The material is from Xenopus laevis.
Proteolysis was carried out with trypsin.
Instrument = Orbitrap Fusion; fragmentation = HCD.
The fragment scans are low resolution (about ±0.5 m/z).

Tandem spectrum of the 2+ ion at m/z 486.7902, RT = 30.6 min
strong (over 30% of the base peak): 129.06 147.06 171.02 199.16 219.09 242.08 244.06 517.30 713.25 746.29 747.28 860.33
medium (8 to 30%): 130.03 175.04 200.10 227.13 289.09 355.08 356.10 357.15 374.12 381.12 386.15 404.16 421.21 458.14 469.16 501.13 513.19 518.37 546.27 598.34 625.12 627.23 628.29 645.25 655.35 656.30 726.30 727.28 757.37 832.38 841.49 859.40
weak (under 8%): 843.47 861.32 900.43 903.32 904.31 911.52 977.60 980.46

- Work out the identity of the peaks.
  147.06	y1 +K
289.09	y3 +AA
404.16	y4 +D
517.30	y5 +L
645.25	y6 +Q
746.29	y7 +T
859.40	y8 +L
227.13	b2 +LL
129.06	y1-H2O
386.15	y4-H2O
628.29	y6-NH3
199.16	a2
518.37	y5 13C
747.28	y7 13C

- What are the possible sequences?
  LLTQLDAAK
ID confidence: near certain